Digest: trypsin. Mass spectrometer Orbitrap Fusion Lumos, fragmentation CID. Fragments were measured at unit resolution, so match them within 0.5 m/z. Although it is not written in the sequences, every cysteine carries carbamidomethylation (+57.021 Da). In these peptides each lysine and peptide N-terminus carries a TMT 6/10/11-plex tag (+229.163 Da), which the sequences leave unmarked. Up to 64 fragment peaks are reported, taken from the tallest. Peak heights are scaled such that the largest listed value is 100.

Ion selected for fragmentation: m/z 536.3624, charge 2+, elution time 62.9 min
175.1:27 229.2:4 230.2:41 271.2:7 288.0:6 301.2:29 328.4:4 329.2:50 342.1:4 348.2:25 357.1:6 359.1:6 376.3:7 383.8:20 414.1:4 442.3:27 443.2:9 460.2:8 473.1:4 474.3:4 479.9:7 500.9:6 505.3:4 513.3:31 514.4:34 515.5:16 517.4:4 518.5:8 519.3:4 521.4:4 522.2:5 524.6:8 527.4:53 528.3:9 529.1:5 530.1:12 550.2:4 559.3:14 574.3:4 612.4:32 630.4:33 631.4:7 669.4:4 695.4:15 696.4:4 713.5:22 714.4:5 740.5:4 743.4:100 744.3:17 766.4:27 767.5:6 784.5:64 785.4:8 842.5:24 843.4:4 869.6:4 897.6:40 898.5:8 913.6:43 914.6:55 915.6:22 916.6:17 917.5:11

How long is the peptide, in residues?
Number of residues: 8.

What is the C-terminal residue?
Arginine (R).

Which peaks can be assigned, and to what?
175.1	y1
301.2	a1
329.2	b1
342.1	y3-NH3
359.1	y3
442.3	b2
460.2	y4
513.3	b3
527.4	precursor-H2O^2
559.3	y5
612.4	b4
630.4	y6
631.4	y6+i
695.4	b5-H2O
696.4	b5-H2O+i
713.5	b5
714.4	b5+i
743.4	y7
744.3	y7+i
766.4	b6-H2O
767.5	b6-H2O+i
784.5	b6
785.4	b6+i
869.6	a7
897.6	b7
898.5	b7+i

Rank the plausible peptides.
VLAVTAIR
ID confidence: 99%

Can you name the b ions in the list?
b1, b2, b3, b4, b5, b6 and b7.

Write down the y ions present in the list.
y1, y3, y4, y5, y6 and y7.

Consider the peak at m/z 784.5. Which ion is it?
The peak at m/z 784.5 belongs to b6, i.e. the first 6 residues (VLAVTA), charge 1+.

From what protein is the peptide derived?
Trifunctional purine biosynthetic protein adenosine-3 (GART, P22102), residues 386 to 393.